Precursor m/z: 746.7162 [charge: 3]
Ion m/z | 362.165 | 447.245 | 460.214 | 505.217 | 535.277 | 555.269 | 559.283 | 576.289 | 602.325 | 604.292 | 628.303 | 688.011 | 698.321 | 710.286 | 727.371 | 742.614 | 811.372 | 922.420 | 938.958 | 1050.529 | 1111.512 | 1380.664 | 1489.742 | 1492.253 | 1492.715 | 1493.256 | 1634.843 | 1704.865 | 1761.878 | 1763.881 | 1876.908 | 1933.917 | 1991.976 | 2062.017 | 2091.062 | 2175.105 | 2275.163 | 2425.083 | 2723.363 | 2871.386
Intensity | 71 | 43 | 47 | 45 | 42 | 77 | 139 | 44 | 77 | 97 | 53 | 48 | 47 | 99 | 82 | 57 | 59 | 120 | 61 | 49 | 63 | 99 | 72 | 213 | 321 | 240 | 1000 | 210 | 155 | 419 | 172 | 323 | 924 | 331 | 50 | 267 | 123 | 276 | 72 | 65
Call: FVDLEPTVIDEVRTGTYRQ, probability 0.90
PTMs: none
Formula: C99H156N26O33
Error: -2.7 ppm
Intensity explained: 44%
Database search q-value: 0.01
Precursor neutral mass: 2237.127 Da
Order taken from the database: P6-D10, E11-Q19
Fragment annotation: 362.165 = b3, 555.269 = y9 2+, 576.289 = a5, 604.292 = b5, 938.958 = y16 2+, 1111.512 = b10-H2O, 1634.843 = y14, 1763.881 = y15, 1876.908 = y16, 1991.976 = y17, 2091.062 = y18

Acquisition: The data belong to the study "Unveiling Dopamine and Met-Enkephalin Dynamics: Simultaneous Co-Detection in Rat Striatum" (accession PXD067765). Derived from Rattus norvegicus. Conditions of this sample: material: striatal slice releasate; extract: C18 microbead capture. Protease digestion: not performed. The instrument used was timsTOF Pro 2.